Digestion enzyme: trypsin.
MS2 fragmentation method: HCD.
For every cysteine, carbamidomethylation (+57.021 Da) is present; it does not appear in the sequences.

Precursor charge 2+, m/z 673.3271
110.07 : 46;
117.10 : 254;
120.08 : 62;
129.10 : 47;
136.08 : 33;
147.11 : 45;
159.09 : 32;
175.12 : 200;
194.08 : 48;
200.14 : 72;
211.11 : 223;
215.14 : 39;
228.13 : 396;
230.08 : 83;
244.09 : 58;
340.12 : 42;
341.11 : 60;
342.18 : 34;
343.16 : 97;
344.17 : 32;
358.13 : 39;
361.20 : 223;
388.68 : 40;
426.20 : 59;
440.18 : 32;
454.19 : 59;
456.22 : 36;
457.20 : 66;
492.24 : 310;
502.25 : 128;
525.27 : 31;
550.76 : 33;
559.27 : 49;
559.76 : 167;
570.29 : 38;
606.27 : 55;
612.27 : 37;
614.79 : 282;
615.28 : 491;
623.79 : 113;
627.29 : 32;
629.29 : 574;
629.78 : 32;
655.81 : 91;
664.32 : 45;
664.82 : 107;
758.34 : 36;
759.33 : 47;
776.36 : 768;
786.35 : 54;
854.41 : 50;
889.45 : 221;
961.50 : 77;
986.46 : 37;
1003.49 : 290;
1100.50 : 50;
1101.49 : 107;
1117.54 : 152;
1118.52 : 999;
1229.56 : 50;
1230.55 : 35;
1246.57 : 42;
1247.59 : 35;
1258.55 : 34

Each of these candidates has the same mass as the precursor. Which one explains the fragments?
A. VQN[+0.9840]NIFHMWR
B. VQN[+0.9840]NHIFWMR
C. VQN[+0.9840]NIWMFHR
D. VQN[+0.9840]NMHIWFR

Best fit: A

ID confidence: high, 99%
Explained peaks: 175.12 (y(1)), 361.20 (y(2)), 492.24 (y(3)), 629.29 (y(4)), 776.36 (y(5)), 388.68 (y(5)++), 889.45 (y(6)), 1003.49 (y(7)), 502.25 (y(7)++), 1118.52 (y(8)), 559.76 (y(8)++), 1246.57 (y(9)), 623.79 (y(9)++), 228.13 (b(2)), 343.16 (b(3)), 457.20 (b(4)), 570.29 (b(5)), 854.41 (b(7)), 344.17 (y(2)-NH3), 612.27 (y(4)-NH3), 759.33 (y(5)-NH3), 986.46 (y(7)-NH3), 1101.49 (y(8)-NH3), 1229.56 (y(9)-NH3), 615.28 (y(9)-NH3++), 211.11 (b(2)-NH3), 440.18 (b(4)-NH3), 200.14 (a(2)), 664.32 (prec-H2O++), 664.82 (prec-NH3++), 230.08 (internal N[+0.9840]N), 244.09 (internal QN[+0.9840]), 358.13 (internal QN[+0.9840]N), 110.07 (imm(H)), 120.08 (imm(F)), 159.09 (imm(W))